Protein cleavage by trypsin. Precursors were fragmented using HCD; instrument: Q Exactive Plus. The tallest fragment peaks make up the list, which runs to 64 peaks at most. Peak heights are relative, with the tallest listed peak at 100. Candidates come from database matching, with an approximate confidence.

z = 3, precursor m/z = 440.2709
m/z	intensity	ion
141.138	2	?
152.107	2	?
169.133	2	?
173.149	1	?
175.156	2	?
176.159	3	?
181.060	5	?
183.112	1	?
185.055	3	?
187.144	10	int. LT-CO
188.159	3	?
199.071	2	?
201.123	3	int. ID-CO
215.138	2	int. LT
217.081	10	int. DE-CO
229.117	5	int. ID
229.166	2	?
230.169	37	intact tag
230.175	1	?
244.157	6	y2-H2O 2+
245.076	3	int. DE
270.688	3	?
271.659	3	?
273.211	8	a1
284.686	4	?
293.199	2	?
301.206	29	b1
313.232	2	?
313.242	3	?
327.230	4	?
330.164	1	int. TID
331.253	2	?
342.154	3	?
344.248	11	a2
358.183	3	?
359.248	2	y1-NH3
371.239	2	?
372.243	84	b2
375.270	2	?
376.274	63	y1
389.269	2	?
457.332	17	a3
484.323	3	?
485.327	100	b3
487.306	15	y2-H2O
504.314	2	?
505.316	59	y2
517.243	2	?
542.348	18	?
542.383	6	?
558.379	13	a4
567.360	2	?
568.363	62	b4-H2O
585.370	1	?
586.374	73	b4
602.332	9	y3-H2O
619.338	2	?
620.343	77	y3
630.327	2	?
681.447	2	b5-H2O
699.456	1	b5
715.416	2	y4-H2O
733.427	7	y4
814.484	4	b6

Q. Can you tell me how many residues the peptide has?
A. It has 8 residues.

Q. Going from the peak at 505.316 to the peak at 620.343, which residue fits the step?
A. The difference is 115.027, which corresponds to aspartate (D), residue mass 115.027.

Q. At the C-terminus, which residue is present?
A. That is lysine (K).

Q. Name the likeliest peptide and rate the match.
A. {"(+229.16)-AALTIDEK(+229.16)": "secure"}

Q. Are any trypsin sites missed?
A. There are none.

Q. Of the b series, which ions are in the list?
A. b1, b2, b3, b4, b5 and b6.